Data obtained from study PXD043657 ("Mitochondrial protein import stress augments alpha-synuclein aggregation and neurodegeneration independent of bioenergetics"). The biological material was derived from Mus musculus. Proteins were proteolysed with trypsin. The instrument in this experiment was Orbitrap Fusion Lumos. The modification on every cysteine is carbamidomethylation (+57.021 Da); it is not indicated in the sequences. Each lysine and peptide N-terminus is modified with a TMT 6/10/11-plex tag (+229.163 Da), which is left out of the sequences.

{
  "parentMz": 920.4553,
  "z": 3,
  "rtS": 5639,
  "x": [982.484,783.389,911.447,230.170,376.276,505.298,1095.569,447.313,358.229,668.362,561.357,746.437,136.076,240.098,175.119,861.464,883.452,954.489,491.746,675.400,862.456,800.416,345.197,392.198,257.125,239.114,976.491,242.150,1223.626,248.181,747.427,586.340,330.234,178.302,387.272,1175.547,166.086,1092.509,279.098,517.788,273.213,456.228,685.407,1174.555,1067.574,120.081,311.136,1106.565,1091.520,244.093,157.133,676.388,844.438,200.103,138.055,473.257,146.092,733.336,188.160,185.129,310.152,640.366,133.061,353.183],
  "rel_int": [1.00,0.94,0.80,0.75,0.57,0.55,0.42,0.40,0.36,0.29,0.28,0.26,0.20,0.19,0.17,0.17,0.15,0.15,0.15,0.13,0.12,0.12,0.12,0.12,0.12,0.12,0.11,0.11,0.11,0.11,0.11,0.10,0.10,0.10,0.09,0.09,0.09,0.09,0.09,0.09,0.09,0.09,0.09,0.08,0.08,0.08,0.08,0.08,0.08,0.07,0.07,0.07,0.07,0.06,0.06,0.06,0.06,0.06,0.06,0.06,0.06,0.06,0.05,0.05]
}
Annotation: 376.28 [y1]; 447.31 [y2]; 561.36 [y3]; 675.40 [y4]; 746.44 [y5]; 861.46 [y6]; 976.49 [y7]; 1091.52 [y8]; 358.23 [b1]; 505.30 [b2]; 668.36 [b3]; 783.39 [b4]; 911.45 [b5]; 982.48 [b6]; 1095.57 [b7]; 1223.63 [b8]; 844.44 [y6-NH3]; 1174.56 [y9-CH4SO]; 330.23 [a1]; 640.37 [a3]; 883.45 [a5]; 954.49 [a6]; 1067.57 [a7]; 157.13 [int. AL-CO]; 185.13 [int. AL]; 200.10 [int. QA]; 242.15 [int. LQ]; 244.09 [int. DQ]; 257.13 [int. QQ]; 279.10 [int. YD]; 120.08 [immonium F]; 136.08 [immonium Y]; 230.17 [intact tag]
Sequence: QFYDQALQQAVM[+15.9949]DDDANNAK
Conf.: 0.99
Chemical formula: C112[13C]8H185N29[15N]2O41S; Error: +6.0 ppm; Intensity explained: 75%; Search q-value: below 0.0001; Source protein: CD81 antigen (Cd81, P35762); Species: Mus musculus; Residues whose order the peaks leave open: Q9-M12